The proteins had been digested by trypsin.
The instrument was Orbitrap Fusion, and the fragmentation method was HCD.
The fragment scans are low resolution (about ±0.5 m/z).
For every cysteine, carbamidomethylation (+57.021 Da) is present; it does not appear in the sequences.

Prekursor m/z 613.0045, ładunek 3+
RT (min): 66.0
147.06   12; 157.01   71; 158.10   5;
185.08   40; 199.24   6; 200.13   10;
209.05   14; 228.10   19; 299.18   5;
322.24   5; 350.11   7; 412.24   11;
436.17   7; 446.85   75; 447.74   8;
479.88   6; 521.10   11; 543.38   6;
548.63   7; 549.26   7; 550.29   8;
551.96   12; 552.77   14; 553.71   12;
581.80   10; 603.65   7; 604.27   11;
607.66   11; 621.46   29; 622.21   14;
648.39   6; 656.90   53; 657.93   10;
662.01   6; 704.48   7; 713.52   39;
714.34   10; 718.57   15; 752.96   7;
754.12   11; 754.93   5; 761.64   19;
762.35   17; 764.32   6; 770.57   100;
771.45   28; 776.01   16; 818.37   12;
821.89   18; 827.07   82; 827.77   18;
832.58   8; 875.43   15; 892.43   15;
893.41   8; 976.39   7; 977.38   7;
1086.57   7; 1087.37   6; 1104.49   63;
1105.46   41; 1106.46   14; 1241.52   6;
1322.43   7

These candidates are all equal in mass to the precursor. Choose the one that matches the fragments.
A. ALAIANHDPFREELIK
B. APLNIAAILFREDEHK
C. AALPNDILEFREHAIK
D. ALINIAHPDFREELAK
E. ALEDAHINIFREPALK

ALINIAHPDFREELAK, labeled D. Per candidate, the matched b and y ions number 4 for A, 3 for B, 5 for C, 14 for D and 9 for E.

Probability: 99%
Peak identities: {"y1": 147.06, "a2": 157.01, "b2": 185.08, "y2-H2O": 200.13, "b4": 412.24, "y7^2+": 446.85, "y14^3+": 551.96, "y9^2+": 552.77, "y10^2+": 621.46, "y11^2+": 656.90, "y12-H2O^2+": 704.48, "y12^2+": 713.52, "b13^2+": 754.12, "y13^2+": 770.57, "y14^2+": 827.07, "y7-NH3": 875.43, "y7": 892.43, "y7 iso1": 893.41, "y9-H2O": 1086.57, "y9": 1104.49, "y9 iso1": 1105.46, "y10": 1241.52}